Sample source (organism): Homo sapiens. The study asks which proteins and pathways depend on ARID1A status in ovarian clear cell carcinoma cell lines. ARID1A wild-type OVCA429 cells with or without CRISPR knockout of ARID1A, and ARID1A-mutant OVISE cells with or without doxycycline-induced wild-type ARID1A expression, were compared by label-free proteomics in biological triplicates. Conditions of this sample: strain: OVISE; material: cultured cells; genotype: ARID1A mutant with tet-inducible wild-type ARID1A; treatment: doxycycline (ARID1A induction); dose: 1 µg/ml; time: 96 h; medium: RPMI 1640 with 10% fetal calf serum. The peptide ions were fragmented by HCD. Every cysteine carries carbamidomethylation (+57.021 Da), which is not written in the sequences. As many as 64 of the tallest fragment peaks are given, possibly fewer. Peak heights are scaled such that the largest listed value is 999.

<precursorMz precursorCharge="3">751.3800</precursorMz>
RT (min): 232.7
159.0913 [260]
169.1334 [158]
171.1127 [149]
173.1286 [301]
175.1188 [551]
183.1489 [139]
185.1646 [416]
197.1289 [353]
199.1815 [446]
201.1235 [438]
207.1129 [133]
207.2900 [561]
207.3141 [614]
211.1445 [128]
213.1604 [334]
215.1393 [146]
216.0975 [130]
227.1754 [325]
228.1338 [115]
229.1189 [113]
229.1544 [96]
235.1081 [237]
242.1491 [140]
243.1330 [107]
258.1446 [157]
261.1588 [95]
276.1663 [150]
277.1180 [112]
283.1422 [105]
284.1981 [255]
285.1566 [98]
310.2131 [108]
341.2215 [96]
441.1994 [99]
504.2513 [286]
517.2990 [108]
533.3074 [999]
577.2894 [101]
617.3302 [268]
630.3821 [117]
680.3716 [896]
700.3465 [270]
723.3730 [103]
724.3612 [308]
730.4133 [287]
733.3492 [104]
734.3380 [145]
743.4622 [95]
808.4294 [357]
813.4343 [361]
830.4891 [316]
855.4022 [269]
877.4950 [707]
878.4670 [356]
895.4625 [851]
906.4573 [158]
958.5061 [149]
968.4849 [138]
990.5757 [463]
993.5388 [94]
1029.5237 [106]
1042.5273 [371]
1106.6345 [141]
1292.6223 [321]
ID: LLDETQIFSYFSQFGTVTR - 0.99
Modifications: none
Calculated mass: 2251.1161 Da
Precursor error: +0.9 ppm
Share of listed intensity explained: 36%
From protein: MKI67 FHA domain-interacting nucleolar phosphoprotein (NIFK, Q9BYG3)
Position in protein: 55-73
Protein's organism: Homo sapiens
Neutral mass: 2251.118 Da
Fragment assignments:
175.12	y1
199.18	a2
227.18	b2
258.14	internal GTV
276.17	y2
533.31	y5
680.37	y6
700.35	b6
808.43	y7
813.43	b7
895.46	y8
1029.52	b9-18
1042.53	y9
1292.62	y11